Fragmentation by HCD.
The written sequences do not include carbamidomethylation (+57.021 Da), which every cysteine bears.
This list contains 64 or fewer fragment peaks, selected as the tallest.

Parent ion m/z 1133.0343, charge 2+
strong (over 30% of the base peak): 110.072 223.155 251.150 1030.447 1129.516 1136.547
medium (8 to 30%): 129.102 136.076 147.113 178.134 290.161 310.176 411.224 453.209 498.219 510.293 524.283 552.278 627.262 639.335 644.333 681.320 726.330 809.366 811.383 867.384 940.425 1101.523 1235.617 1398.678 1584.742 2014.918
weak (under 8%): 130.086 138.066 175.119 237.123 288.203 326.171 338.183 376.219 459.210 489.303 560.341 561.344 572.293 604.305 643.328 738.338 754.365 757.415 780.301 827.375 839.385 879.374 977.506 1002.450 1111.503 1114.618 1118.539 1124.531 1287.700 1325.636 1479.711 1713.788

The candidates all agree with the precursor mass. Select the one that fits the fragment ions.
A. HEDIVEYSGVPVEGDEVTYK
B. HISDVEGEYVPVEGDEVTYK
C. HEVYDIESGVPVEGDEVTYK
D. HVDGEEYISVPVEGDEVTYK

B
Matched fragment ions of the b and y series: 13 for A, 24 for B, 13 for C and 13 for D.

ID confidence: 99%
Identified fragments:
147.113  y1
310.176  y2
411.224  y3
510.293  y4
639.335  y5
754.365  y6
811.383  y7
940.425  y8
1136.547  y10
1235.617  y11
1398.678  y12
1584.742  y14
1713.788  y15
2014.918  y18
251.150  b2
338.183  b3
453.209  b4
552.278  b5
681.320  b6
738.338  b7
867.384  b8
1030.447  b9
1129.516  b10
1325.636  b12
129.102  y1-H2O
130.086  y1-NH3
1118.539  y10-H2O
1111.503  b10-H2O
223.155  a2
524.283  a5
839.385  a8
1002.450  a9
1101.523  a10
326.171  internal-PVE
498.219  internal-PVEGD
627.262  internal-PVEGDE
110.072  imm H
136.076  imm Y